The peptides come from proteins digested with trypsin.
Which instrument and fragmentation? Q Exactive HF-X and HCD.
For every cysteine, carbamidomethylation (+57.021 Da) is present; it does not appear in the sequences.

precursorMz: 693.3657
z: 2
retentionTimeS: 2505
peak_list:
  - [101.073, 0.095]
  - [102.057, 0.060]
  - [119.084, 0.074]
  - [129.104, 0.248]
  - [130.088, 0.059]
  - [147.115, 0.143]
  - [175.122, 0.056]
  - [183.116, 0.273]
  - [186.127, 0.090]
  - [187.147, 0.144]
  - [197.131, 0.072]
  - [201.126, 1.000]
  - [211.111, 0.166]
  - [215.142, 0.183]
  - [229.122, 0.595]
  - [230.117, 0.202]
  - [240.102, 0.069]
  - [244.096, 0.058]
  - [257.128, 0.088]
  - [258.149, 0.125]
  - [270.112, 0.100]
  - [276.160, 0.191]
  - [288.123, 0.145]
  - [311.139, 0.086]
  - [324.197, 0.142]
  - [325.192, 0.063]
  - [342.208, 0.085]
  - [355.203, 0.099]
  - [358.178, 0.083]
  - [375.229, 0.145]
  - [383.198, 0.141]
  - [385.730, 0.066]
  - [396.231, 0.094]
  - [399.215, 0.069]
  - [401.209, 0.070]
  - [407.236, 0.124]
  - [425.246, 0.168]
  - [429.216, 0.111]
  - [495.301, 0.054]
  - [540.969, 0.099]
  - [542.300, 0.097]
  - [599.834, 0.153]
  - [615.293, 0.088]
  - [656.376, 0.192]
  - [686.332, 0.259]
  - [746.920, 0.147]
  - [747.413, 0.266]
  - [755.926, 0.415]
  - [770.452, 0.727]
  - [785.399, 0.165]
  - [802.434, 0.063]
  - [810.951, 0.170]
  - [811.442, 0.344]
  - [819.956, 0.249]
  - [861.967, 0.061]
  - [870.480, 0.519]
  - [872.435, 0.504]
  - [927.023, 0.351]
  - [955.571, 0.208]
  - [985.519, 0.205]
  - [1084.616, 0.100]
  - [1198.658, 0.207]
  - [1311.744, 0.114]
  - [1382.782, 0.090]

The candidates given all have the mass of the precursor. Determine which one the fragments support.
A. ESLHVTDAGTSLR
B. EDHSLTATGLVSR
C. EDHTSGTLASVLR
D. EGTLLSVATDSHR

D (EGTLLSVATDSHR).

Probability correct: 0.99
Interpreted peaks: y(1) at 175.122, y(3) at 399.215, y(5) at 615.293, y(6) at 686.332, y(7) at 785.399, y(8) at 872.435, y(9) at 985.519, b(3) at 288.123, b(4) at 401.209, b(3)-H2O at 270.112, b(4)-H2O at 383.198, a(1) at 102.057